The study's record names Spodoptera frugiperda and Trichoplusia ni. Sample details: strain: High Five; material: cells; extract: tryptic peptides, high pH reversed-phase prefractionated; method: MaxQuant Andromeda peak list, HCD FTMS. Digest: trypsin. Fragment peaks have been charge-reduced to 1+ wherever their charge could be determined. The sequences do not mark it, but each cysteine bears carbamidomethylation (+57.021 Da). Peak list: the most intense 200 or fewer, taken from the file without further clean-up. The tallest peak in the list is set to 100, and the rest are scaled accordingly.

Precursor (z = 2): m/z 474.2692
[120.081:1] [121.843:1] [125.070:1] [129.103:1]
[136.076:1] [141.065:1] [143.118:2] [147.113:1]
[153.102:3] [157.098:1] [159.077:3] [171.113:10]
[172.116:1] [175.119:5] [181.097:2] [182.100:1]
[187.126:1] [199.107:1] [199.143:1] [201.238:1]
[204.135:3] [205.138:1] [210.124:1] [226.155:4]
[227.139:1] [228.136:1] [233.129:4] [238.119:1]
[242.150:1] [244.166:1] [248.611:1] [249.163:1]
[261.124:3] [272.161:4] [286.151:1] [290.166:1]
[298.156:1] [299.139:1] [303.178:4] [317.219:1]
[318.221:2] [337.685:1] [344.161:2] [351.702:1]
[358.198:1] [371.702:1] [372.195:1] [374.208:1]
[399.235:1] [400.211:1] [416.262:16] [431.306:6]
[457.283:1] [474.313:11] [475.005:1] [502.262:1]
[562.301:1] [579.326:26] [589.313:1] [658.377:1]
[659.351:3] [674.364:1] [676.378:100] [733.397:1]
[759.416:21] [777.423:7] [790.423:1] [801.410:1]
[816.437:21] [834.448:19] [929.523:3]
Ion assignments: imm Y 136.076, GT-H2O internal 141.065, a2+ 143.118, b2-H2O+ 153.102, GT internal 159.077, b2+ 171.113, b2+ M+1 172.116, y1+ 175.119, TP-H2O internal 181.097, TP-H2O internal M+1 182.100, TP internal 199.107, PY-CO internal 233.129, LQ internal 242.150, a3+ 244.166, PY internal 261.124, b3+ 272.161, y2-NH3+ 286.151, y4++ 290.166, y2+ 303.178, PYL internal 374.208, y3-NH3+ 399.235, y3+ 416.262, y4-NH3+ 562.301, y4+ 579.326, y5-NH3+ 659.351, y5+ 676.378, y6-H2O+ 759.416, y6+ 777.423, y7-H2O+ 816.437, y7+ 834.448
Assignment: LGTPYLQR, secure
Modified residues: none; Elemental formula: C43H70N12O12; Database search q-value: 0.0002; Observed mass: 946.524 Da; Residues the ladder does not order: none